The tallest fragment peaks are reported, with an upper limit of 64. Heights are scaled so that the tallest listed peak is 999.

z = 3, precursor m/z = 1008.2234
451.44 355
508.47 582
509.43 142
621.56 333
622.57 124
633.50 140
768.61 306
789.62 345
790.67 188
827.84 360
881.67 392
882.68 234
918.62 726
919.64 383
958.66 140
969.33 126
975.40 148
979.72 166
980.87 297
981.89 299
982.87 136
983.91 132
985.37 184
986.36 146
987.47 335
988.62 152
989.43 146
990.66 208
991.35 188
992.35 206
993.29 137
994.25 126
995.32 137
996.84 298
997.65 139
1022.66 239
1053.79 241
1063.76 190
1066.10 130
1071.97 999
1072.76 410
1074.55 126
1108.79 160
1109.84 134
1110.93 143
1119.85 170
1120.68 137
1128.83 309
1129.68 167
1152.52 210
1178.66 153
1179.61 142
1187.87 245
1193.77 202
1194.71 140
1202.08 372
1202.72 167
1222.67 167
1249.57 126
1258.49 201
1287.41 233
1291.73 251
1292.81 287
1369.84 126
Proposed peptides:
1. [+304.2071]-TAQAIEPYITNFFNQVLM[+15.9949]LGK[+304.2071]: almost certain, 99%
Theoretical neutral mass: 3021.6495 Da
Precursor error: -0.4 ppm
Explained intensity: 47%
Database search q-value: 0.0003
Order not shown by the fragments: T1-I5, P7-Y8, I9-F12, F13-N14
Identified fragments: 1071.97 = b16++, 918.62 = b6+, 508.47 = y2+, 881.67 = y5+, 919.64 = b6+ isotope, 1202.08 = b18++, 827.84 = b12++, 451.44 = y1+, 789.62 = b5+, 621.56 = y3+, 768.61 = y4+, 980.87 = y6+, 882.68 = y5+ isotope, 1258.49 = b19++, 790.67 = b5+ isotope, 1108.79 = y7+, 1178.66 = b8+, 509.43 = y2+ isotope, 1179.61 = b8+ isotope, 1109.84 = y7+ isotope, 1369.84 = y9+, 622.57 = y3+ isotope

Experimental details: Taxonomy: Homo sapiens. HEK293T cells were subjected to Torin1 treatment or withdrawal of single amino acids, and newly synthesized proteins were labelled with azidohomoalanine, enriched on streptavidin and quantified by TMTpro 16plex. Experimental condition: strain: HEK293T; material: cultured cells; extract: AHA-labelled newly synthesized proteins, streptavidin enrichment. Digestion protease: trypsin. Which instrument and fragmentation? Orbitrap Fusion Lumos and CID. Fragment tolerance: 0.5 m/z.